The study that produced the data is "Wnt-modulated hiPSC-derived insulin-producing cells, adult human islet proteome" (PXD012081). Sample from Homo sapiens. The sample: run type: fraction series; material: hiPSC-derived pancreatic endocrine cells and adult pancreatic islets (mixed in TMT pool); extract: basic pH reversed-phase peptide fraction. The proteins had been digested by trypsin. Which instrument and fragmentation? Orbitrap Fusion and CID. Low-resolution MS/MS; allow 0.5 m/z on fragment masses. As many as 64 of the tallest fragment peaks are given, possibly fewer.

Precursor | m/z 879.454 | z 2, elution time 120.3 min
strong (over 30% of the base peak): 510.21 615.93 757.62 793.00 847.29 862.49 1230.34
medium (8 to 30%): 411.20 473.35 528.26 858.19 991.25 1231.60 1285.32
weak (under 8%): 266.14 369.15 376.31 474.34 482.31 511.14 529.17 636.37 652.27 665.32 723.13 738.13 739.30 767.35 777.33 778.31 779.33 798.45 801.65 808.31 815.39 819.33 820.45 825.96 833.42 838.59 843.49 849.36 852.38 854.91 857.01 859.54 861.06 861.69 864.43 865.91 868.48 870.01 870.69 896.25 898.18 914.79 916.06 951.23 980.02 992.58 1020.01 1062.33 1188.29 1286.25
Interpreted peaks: {"y9": 1230.34, "y12(2+)": 757.62, "y5": 862.49, "y13(2+)": 793.00, "b5-H2O": 510.21, "y9(2+)": 615.93, "y2": 473.35, "b5": 528.26, "y6": 991.25, "b4-H2O": 411.20, "b12": 1285.32, "b5-H2O M+1": 511.14, "b9": 896.25, "b12 M+1": 1286.25, "y10(2+)": 665.32, "y7": 1062.33, "b8": 767.35, "y3": 636.37, "y1": 376.31, "b5 M+1": 529.17, "y2 M+1": 474.34}
Possible identities:
1) [+42.0106]-MAPSVPAAEPEYPK[+229.1629], probability 99%
Molecular formula: C77[13C]4H125N16[15N]O24S; Theoretical neutral mass: 1756.8909 Da; Protein: Adenylate kinase 2, mitochondrial (AK2, P54819); Residues: 1-14; Protein's organism: Homo sapiens